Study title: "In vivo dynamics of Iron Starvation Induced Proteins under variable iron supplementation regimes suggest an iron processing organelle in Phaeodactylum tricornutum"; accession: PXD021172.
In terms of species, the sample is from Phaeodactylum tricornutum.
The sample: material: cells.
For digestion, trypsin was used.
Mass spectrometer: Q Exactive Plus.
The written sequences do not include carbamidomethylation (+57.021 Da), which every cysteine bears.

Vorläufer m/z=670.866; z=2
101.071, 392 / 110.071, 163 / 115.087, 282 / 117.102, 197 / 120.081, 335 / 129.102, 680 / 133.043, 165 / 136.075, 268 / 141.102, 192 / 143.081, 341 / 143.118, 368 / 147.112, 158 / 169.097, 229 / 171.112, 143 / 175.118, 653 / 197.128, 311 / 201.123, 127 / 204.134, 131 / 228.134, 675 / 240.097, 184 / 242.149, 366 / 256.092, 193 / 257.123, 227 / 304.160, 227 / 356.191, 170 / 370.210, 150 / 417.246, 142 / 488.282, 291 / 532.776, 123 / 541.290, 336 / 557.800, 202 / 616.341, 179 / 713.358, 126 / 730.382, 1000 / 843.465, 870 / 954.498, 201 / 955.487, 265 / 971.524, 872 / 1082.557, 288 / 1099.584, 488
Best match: AAVQQINQALER
Est. probability: 99%
Other candidates: -
Modifications: none | Molecular formula: C56H97N19O19 | Calculated mass: 1339.7208 Da | Share of listed intensity explained: 69% | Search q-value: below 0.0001 | From protein: Uncharacterized protein (PHATRDRAFT_49779, B7GBV5) | Protein positions: 173-184 | Neutral mass: 1339.717 Da | Stretches of unproven order: none
Fragment matches: 175.12 (y1), 304.16 (y2), 417.25 (y3), 488.28 (y4), 616.34 (y5), 730.38 (y6), 843.47 (y7), 971.52 (y8), 1099.58 (y9), 143.08 (b2), 242.15 (b3), 370.21 (b4), 713.36 (y6-NH3), 954.50 (y8-NH3), 1082.56 (y9-NH3), 541.29 (y9-H2O²⁺), 115.09 (a2), 143.12 (int AV-CO), 171.11 (int AV), 228.13 (int VQ), 257.12 (int QQ), 356.19 (int VQQ), 101.07 (Q immonium)